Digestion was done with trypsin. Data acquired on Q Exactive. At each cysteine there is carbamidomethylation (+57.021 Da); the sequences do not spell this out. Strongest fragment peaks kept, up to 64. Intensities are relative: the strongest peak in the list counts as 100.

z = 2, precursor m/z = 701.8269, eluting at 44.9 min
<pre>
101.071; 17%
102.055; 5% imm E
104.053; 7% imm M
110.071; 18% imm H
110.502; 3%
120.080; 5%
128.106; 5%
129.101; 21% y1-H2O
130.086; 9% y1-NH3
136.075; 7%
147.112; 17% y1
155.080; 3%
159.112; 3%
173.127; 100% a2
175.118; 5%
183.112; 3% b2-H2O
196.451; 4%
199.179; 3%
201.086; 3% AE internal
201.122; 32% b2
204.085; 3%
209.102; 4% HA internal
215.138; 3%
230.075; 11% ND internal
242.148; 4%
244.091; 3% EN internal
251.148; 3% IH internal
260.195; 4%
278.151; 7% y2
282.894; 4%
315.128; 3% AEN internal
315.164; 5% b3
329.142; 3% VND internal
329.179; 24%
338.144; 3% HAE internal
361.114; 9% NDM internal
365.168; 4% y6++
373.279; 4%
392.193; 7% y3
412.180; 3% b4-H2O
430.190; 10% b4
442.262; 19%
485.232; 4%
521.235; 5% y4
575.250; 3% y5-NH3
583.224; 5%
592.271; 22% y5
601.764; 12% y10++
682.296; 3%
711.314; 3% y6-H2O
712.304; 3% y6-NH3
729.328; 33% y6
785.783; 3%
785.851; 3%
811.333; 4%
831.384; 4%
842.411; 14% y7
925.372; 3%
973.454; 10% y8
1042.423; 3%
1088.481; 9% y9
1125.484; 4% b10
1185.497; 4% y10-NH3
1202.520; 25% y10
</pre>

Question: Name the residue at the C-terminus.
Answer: Lysine (K).

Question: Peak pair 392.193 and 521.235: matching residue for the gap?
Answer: Taking the difference yields 129.042, in agreement with glutamate (E), residue mass 129.043.

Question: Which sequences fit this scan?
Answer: TVNDMIHAENMK
Estimated probability: 99%